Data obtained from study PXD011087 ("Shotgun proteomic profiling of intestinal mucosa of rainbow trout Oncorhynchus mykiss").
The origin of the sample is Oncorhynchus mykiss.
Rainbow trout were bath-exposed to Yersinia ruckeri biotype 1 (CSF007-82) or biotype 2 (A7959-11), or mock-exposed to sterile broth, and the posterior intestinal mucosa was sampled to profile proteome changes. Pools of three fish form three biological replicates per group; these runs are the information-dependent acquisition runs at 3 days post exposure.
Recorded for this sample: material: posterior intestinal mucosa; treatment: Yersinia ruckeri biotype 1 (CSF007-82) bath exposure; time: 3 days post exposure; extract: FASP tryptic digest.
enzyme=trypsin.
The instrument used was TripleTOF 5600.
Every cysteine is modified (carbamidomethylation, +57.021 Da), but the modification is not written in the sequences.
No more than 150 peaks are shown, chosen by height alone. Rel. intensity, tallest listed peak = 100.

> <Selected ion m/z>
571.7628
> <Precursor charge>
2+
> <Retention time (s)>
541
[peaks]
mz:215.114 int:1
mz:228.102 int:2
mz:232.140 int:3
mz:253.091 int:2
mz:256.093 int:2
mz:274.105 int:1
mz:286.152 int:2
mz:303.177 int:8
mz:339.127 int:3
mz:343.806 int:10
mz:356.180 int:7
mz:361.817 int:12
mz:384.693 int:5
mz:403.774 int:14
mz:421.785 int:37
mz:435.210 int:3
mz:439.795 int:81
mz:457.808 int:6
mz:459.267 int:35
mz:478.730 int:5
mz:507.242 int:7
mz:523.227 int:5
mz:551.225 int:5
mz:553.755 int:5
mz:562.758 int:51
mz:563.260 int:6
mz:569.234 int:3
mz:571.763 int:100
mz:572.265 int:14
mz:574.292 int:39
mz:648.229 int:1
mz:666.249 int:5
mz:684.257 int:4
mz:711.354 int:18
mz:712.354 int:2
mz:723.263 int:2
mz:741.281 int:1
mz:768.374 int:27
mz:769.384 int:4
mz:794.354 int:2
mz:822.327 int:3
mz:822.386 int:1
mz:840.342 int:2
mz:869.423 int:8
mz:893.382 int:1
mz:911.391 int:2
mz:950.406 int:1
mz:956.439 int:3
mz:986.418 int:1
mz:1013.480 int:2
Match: EGSTGHDGVAGR, probability 99%
Modifications: none | Monoisotopic mass: 1141.5112 Da | Mass error: -0.1 ppm | Matched intensity: 68% | Bond coverage: 10 of 11 | Measured neutral mass: 1141.511 Da
Fragment assignments:
571.763: precursor++
562.758: precursor-H2O++
574.292: y6
459.267: y5
768.374: y8
711.354: y7
572.265: precursor++ isotope
303.177: y3
869.423: y9
356.180: y7++
507.242: y11++
563.260: precursor-H2O++ isotope
666.249: b7-H2O
384.693: y8++
478.730: y10++
551.225: b6-H2O
769.384: y8 isotope
684.257: b7
956.439: y10
435.210: y9++
822.327: b9-H2O
569.234: b6
232.140: y2
712.354: y7 isotope
840.342: b9
723.263: b8-H2O
253.091: internal HD
286.152: y3-NH3
1013.480: y11
911.391: b10
256.093: b3-H2O
741.281: b8
215.114: y2-NH3
274.105: b3
893.382: b10-H2O
950.406: b11-H2O